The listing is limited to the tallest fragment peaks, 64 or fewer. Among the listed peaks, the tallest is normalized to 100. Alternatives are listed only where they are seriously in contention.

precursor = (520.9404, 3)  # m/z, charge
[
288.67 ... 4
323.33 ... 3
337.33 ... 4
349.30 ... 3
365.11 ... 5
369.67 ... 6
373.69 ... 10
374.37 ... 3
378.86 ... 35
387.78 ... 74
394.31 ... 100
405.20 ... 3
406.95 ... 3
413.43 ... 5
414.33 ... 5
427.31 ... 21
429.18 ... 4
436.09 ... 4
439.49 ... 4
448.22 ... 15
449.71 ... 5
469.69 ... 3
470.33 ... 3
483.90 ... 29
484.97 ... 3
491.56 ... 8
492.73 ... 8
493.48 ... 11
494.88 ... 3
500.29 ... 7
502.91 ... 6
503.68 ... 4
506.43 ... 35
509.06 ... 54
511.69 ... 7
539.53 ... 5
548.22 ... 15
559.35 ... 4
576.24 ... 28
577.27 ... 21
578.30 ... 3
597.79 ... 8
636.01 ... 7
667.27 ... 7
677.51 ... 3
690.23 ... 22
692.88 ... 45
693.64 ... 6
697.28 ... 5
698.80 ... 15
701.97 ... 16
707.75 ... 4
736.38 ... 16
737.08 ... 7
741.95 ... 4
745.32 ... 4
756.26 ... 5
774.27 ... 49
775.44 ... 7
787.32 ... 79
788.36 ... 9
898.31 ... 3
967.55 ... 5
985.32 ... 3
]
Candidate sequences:
1) ASNRFPTPLEVSDK (99%)
PTMs: none | Elemental formula: C68H109N19O23 | Mass error: +3.2 ppm | Bonds covered: 9 of 13 | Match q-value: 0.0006 | Precursor neutral mass: 1559.799 Da
Matched peaks:
b7-H2O++: 378.86
b7++: 387.78
y7++: 394.31
b8-H2O++: 427.31
b4: 429.18
y4: 448.22
b9-H2O++: 483.90
b9++: 492.73
y9++: 493.48
a5 or b10-H2O++: 548.22
b5: 576.24
b11-H2O++: 597.79
y6: 690.23
y12-H2O++: 692.88
b13-H2O++: 698.80
y12++: 701.97
b13++: 707.75
y13-H2O++: 736.38
y13++: 745.32
b7: 774.27
b7 iso1: 775.44
y7: 787.32
y7 iso1: 788.36

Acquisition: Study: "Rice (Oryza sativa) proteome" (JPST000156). Source species: Oryza sativa. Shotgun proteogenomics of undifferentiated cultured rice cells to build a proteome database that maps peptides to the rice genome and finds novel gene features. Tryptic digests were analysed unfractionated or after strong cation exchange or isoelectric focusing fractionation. Sample details: material: undifferentiated cultured cells; extract: tryptic digest; fraction: IEF fraction 4. Digestion: trypsin. MS instrument: LTQ Orbitrap. Fragment tolerance: 0.5 m/z.